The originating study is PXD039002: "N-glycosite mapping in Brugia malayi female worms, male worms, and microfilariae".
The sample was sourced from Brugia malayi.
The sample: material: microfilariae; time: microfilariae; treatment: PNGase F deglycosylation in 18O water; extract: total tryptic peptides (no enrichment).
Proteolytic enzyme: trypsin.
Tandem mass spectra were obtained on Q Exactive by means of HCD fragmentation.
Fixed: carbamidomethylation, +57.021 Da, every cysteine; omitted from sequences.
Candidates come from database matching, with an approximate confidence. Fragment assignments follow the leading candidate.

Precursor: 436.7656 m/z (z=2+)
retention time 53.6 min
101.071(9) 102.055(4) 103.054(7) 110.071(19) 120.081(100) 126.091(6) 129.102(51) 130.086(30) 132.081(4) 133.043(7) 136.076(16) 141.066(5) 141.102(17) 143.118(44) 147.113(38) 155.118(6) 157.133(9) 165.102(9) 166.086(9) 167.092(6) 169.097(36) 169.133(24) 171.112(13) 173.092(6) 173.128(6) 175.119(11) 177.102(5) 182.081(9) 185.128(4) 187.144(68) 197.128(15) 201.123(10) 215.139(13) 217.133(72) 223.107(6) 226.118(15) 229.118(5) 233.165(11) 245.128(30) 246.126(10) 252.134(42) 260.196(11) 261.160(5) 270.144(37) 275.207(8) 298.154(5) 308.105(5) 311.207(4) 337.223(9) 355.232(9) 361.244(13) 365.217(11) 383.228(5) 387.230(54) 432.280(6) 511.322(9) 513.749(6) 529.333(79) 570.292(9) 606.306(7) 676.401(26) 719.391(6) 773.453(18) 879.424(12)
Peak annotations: 147.11 = y1, 260.20 = y2, 361.24 = y3, 432.28 = y4, 529.33 = y5, 676.40 = y6, 773.45 = y7, 387.23 = y7 2+, 197.13 = b2, 129.10 = y1-H2O, 130.09 = y1-NH3, 511.32 = y5-H2O, 169.13 = a2, 252.13 = internal-PAT-H2O, 270.14 = internal-PAT, 383.23 = internal-PATI, 120.08 = immonium F
Putative IDs:
1) VPFPATIK: 99%
PTMs: none | Calculated monoisotopic mass: 871.5167 Da | Intensity explained: 48% | Bond coverage: 7 of 7 | Order not fixed by the main ion series: none